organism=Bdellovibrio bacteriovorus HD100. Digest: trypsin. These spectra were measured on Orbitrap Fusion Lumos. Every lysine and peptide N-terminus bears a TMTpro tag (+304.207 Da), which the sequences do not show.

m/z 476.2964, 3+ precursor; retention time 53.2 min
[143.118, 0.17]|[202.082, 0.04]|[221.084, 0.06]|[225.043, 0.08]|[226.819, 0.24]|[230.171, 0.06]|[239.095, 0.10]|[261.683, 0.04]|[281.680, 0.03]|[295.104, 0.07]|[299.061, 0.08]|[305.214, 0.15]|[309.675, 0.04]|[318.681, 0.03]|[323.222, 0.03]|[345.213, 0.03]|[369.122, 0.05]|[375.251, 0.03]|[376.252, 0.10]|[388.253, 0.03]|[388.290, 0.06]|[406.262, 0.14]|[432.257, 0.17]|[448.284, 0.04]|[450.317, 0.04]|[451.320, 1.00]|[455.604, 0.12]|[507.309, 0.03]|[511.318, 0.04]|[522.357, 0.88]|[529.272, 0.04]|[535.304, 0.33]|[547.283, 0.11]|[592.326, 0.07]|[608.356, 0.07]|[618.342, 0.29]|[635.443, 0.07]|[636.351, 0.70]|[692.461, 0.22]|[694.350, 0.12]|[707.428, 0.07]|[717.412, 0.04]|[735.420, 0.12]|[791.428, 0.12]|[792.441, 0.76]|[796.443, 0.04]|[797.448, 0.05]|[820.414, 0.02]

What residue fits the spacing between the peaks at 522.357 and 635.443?
Subtraction gives 113.086, which matches the residue mass of leucine or isoleucine (L/I) (113.084).

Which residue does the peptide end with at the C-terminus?
K = lysine.

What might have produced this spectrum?
TETVGLAK
Assignment confidence: 99%
Next best: none

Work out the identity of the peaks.
451.320  y1
522.357  y2
261.683  y2 2+
635.443  y3
692.461  y4
511.318  y7 2+
406.262  b1
535.304  b2
636.351  b3
735.420  b4
792.441  b5
618.342  b3-H2O
717.412  b4-H2O
507.309  a2
608.356  a3
707.428  a4
305.214  intact tag

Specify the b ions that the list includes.
b1, b2, b3, b4 and b5.

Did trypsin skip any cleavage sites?
No missed sites.

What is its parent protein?
YusX protein (yusX, Q6MHE7), residues 197 to 204.

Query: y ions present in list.
y1, y2, y3, y4 and y7.